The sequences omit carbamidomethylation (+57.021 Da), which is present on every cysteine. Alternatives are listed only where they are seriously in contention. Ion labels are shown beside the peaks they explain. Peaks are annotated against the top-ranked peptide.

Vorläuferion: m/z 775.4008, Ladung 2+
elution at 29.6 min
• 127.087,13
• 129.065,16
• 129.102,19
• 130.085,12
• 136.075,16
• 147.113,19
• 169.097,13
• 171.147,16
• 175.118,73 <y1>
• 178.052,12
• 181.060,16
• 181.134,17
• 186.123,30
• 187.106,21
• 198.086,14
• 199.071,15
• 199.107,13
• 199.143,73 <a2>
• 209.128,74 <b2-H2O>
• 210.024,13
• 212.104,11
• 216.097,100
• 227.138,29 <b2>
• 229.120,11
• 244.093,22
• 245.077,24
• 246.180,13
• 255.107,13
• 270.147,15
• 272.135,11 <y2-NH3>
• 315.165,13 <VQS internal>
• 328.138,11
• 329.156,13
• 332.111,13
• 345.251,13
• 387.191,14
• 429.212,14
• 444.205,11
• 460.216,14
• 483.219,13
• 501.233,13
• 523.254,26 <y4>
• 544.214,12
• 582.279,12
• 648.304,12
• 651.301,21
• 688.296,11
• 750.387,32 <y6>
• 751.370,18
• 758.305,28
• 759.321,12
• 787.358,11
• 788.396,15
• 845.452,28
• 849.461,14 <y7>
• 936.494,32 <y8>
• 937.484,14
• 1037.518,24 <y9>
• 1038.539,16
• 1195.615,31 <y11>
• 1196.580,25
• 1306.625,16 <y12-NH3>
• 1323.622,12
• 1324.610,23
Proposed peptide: (+26.02)-VTQGTTSVVQSFNR
Chance of being right: 90%
PTMs: an acetaldehyde adduct on the N-terminus; Monoisotopic mass: 1548.7896 Da; Matched intensity: 34%; Backbone bonds with an ion: 8 of 13; Measured neutral mass: 1548.787 Da

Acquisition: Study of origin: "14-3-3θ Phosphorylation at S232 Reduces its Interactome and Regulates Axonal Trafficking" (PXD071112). The sample was sourced from Mus musculus. Recorded for this sample: material: cerebral cortex; genotype: Cre control; sex: male; time: 3 months of age; extract: anti-14-3-3θ immunoprecipitation. Peptides were generated by digestion with trypsin. The mass spectrometer used was LTQ Orbitrap Velos, with HCD as the fragmentation method.